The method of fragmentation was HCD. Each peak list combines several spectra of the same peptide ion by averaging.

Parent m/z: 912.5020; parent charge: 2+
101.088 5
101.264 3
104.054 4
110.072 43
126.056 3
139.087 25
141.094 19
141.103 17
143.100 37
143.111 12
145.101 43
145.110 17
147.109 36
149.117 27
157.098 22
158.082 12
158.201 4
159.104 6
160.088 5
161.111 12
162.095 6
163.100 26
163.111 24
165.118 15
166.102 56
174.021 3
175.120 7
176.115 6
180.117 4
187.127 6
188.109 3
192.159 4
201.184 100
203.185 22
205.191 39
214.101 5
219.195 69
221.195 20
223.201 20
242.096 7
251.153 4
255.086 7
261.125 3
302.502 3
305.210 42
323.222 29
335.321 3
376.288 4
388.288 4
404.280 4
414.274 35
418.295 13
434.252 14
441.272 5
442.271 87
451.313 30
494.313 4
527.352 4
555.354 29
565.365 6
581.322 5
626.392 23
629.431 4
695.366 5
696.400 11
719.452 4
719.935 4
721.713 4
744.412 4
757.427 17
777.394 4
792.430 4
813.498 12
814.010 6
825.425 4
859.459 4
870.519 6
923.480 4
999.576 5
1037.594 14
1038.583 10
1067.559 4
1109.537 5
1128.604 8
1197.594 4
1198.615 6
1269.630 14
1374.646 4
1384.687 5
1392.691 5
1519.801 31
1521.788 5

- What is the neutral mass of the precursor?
  Taking the proton mass 1.00728 off the m/z and then multiplying by 2 gives 1822.989 Da.

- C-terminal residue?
  Lysine, symbol K.

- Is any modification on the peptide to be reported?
  Yes. The peptide carries the following: an iTRAQ 8-plex tag on the N-terminus and an iTRAQ 8-plex tag on K10.

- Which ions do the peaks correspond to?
  104.054 → immonium M
110.072 → immonium H
305.210 → cleaved tag
414.274 → a1+
442.271 → b1+
451.313 → y1+
527.352 → a2+
555.354 → b2+
565.365 → y2+
626.392 → b3+
696.400 → y3+
757.427 → b4+
825.425 → y4+
870.519 → b5+
999.576 → b6+
1067.559 → y6+
1128.604 → b7+
1198.615 → y7+
1269.630 → y8+

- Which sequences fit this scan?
  (itraq8)-HIAMLEEMNK(itraq8)
Confidence in the match: 99%

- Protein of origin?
  sn-glycerol-3-phosphate-binding periplasmic protein UgpB (ugpB, P0AG80), residues 233 to 242.